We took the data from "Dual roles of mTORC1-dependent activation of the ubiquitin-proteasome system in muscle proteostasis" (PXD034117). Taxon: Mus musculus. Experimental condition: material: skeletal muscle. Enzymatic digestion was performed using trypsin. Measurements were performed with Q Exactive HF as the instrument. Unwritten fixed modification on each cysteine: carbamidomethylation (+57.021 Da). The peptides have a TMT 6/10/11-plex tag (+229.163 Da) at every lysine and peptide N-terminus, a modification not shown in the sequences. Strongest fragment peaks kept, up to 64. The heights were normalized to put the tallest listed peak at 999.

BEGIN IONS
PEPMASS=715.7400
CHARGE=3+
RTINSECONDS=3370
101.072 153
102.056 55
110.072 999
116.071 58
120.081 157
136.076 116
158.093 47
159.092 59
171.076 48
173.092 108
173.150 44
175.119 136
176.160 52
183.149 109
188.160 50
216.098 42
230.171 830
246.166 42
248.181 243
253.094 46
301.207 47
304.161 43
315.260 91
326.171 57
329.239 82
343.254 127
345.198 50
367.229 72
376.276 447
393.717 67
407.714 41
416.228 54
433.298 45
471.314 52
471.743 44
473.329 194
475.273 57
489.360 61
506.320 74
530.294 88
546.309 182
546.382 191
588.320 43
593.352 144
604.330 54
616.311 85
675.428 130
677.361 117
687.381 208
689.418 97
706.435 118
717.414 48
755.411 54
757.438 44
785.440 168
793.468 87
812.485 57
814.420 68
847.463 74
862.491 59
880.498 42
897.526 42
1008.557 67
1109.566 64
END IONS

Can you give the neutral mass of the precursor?
That works out to 2144.198 Da: (m/z − 1.00728) × 3.

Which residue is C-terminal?
K = lysine.

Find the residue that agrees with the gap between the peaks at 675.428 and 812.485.
The peaks are 137.057 apart, matching histidine (H) with residue mass 137.059.

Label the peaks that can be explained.
376.276 is y1 +K | 489.360 is y2 +I | 546.382 is y3 +G | 675.428 is y4 +E | 812.485 is y5 +H | 343.254 is b1 +I | 506.320 is b2 +Y | 593.352 is b3 +S | 706.435 is b4 +L | 793.468 is b5 +S | 880.498 is b6 +S | 1008.557 is b7 +Q | 862.491 is b6-H2O | 315.260 is a1 | 326.171 is int(PID) | 101.072 is Q immonium | 102.056 is E immonium | 110.072 is H immonium | 136.076 is Y immonium | 230.171 is tag ion

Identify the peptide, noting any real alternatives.
IYSLSSQPIDHEGIK
Confidence in the match: 99%

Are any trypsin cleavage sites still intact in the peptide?
No, none.

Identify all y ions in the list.
y1, y2, y3, y4 and y5.

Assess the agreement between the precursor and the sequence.
The error is +4.6 ppm, given a calculated m/z of 715.7367.

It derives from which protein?
Phosphofurin acidic cluster sorting protein 1 (Pacs1, Q8K212), residues 248 to 262.